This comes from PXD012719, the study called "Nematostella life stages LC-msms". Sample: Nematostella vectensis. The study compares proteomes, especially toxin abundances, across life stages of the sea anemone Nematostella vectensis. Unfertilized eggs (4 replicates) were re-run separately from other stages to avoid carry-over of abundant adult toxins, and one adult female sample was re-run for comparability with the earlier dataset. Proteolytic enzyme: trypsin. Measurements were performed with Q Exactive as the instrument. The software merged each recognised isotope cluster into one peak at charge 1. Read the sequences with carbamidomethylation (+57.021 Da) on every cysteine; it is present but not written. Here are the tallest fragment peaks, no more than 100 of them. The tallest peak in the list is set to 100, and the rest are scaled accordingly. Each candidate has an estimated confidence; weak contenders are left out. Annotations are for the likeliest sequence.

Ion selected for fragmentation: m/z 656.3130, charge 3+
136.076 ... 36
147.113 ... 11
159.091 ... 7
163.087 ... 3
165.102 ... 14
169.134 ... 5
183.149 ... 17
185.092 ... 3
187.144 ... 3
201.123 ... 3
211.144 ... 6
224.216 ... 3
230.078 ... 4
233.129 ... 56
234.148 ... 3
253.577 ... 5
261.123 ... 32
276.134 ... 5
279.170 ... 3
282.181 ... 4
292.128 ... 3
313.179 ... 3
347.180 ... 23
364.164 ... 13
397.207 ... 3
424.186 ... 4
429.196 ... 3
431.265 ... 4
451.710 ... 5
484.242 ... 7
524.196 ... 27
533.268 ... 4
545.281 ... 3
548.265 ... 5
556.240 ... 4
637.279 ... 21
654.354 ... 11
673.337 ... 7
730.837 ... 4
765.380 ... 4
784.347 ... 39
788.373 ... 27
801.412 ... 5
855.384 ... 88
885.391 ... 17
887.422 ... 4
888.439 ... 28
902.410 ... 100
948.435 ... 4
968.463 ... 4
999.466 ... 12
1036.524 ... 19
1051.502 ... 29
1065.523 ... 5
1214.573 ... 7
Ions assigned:
147.11,y1
163.09,a1
183.15,int PL-CO
211.14,int PL
230.08,int DN
282.18,int PLA
347.18,b2
364.16,y3
451.71,b7^2
524.20,y4
533.27,y9^2
545.28,b4
548.27,b9-NH3^2
637.28,y5
673.34,b5
784.35,y6
788.37,b6
855.38,y7
885.39,b7-NH3
902.41,b7
968.46,y8
999.47,b8
1065.52,y9
Peptide call: [Carbamyl]-FRPTQDNPLAFLCGCK
Assignment confidence: 85%
Modified residues: carbamylation on the N-terminus | Formula: C85H131N25O25S2 | Error: -0.9 ppm | Protein match: Iron-binding zinc finger CDGSH type domain-containing protein (NEMVEDRAFT_v1g81828, A7RHW5) | Protein positions: 40-55 | Species: Nematostella vectensis | Residues whose order the peaks leave open: F1-R2, P3-T4, G14-C15